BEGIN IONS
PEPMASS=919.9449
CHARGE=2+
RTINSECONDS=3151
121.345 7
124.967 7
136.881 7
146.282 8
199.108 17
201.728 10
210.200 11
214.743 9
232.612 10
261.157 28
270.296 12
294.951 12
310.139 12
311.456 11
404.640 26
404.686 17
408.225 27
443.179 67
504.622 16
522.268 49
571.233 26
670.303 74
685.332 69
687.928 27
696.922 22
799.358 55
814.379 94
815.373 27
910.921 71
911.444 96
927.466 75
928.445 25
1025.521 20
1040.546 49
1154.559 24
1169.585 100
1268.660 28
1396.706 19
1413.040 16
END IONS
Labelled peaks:
y2 +NK 261.157
y3 +F 408.225
y4 +N 522.268
y5 +Y 685.332
y6 +E 814.379
y7 +L 927.466
y8 +I 1040.546
y9 +E 1169.585
y10 +V 1268.660
y11 +Q 1396.706
b2 +PT 199.108
b4 +ED 443.179
b5 +Q 571.233
b6 +V 670.303
b7 +E 799.358
b9 +IL 1025.521
b10 +E 1154.559
b3-H2O 310.139
precursor-NH3^2+ 911.444
First choice: PTEDQVEILEYNFNK
Match probability: 99%
Mods: none
Monoisotopic mass: 1837.8734 Da
Mass error: +1.0 ppm
Cleavages seen: 11 of 14
Protein: Homeodomain-only protein (HOPX, Q9BPY8)
Order not fixed by the main ion series: P1-T2, E3-D4, N14-K15

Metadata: Source species: Homo sapiens. The fragments were produced by HCD.